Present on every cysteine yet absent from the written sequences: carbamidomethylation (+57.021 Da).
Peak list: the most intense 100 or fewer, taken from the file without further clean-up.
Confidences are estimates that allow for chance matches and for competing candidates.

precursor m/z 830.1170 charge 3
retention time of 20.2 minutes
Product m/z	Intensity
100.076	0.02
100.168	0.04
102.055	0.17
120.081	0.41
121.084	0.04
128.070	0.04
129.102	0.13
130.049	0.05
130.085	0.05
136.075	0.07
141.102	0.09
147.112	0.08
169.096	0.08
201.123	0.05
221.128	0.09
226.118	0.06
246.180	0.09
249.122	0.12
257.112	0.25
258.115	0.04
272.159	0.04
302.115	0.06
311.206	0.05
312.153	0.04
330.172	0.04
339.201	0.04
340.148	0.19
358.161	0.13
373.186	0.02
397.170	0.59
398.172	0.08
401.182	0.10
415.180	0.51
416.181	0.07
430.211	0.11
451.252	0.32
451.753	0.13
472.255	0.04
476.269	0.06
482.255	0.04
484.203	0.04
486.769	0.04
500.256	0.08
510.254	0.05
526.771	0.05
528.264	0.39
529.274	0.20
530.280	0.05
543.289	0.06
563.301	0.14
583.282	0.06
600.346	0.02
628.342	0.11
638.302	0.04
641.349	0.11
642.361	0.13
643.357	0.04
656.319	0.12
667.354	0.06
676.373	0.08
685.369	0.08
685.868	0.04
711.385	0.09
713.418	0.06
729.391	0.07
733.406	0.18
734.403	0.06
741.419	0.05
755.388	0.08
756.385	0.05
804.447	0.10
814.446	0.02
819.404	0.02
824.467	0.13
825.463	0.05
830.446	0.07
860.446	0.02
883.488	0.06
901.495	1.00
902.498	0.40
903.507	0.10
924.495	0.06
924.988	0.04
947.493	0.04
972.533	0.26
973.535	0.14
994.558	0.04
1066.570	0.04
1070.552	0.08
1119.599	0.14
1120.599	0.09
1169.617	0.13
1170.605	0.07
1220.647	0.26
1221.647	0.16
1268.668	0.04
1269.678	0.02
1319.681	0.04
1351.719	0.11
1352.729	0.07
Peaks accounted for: y1+ (147.112) | y2+ (246.180) | y4+ (476.269) | y5+ (563.301) | y7+ (733.406) | y8+ (804.447) | y9+ (901.495) | y9++ (451.252) | y10+ (972.533) | y10++ (486.769) | y11+ (1119.599) | y12+ (1220.647) | y17++ (860.446) | y18++ (924.495) | b1+ (128.070) | b2+ (257.112) | b3+ (358.161) | b4+ (415.180) | b5+ (528.264) | b6+ (641.349) | b10+ (1070.552) | b11+ (1169.617) | b13++ (685.369) | y1-H2O+ (129.102) | y1-NH3+ (130.085) | y9-H2O+ (883.488) | b3-H2O+ (340.148) | b4-H2O+ (397.170) | b5-H2O+ (510.254) | b10-H2O++ (526.771) | b13-H2O+ (1351.719) | a1+ (100.076) | internal AP-CO (141.102) | internal AP (169.096) | internal VT (201.123) | internal TF-CO (221.128) | internal PAG (226.118) | internal TF (249.122) | internal TGI (272.159) | internal PGM[+15.9949] (302.115) | internal PAGL (339.201) | internal PGM[+15.9949]V (401.182) | internal KPGM[+15.9949] (430.211) | imm. E (102.055) | imm. F (120.081) | imm. F iso1 (121.084) | b2+ iso1 (258.115) | b4-H2O+ iso1 (398.172) | b4+ iso1 (416.181) | y9++ iso1 (451.753) | b13++ iso1 (685.868) | y7+ iso1 (734.403) | y9+ iso1 (902.498) | y9+ iso2 (903.507) | y10+ iso1 (973.535) | y11+ iso1 (1120.599) | y12+ iso1 (1221.647) | b13-H2O+ iso1 (1352.729)
Plausible peptides:
- [+27.9949]-VETGIIKPGM[+15.9949]VVTFAPAGLSTEVK, probability 90%
Mods: formylation on the N-terminus and oxidation on M10
Calculated mass: 2487.3295 Da
Intensity explained: 77%
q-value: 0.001
Observed mass: 2487.329 Da

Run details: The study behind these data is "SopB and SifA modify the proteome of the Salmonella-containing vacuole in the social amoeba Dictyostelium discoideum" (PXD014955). The study's record names Dictyostelium discoideum and Salmonella enterica subsp. enterica serovar Typhimurium str. 14028S. Recorded for this sample: fraction: gel slice 5. Proteins were cut into peptides with trypsin. Instrument used: Q Exactive. Fragmentation used: HCD.